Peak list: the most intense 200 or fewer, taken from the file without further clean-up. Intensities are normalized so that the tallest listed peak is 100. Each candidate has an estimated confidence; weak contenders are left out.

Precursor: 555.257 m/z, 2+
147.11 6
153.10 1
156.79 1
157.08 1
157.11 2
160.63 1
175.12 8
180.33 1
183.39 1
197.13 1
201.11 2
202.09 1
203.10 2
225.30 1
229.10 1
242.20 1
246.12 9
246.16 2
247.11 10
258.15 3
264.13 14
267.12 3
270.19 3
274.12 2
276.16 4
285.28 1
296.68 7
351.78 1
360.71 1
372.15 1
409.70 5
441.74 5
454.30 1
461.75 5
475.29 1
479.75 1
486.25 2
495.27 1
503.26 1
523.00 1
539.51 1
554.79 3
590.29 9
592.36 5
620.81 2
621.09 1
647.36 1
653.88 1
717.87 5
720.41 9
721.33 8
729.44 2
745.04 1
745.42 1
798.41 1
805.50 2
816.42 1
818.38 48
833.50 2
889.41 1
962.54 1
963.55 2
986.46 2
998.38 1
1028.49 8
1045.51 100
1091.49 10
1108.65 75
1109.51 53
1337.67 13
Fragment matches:
- 175.12: y1+
- 246.16: y2+
- 503.26: y4+
- 590.29: y5+
- 721.33: y6+
- 818.38: y7+
- 409.70: y7++
- 157.11: y1-H2O+
- 274.12: b2-H2O+
- 372.15: b3-NH3+
- 264.13: a2+
- 1109.51: p+
Likeliest peptide: QYPMSQEAR
Est. probability: 99%
Elemental formula: C46H72N14O16S; Matched intensity: 32%; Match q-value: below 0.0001; Precursor neutral mass: 1108.499 Da

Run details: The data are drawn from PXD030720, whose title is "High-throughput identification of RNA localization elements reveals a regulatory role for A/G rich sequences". Sample origin: Mus musculus. The sample: material: RNA pull-down eluate from differentiated neuronal cell lysate; extract: desthiobiotinylated RNA affinity purification. Enzymatic digestion was performed using trypsin. What were the spectra measured on? Q Exactive HF. These are deconvoluted peaks, so an ion of higher charge, the precursor included, can appear at its 1+ m/z.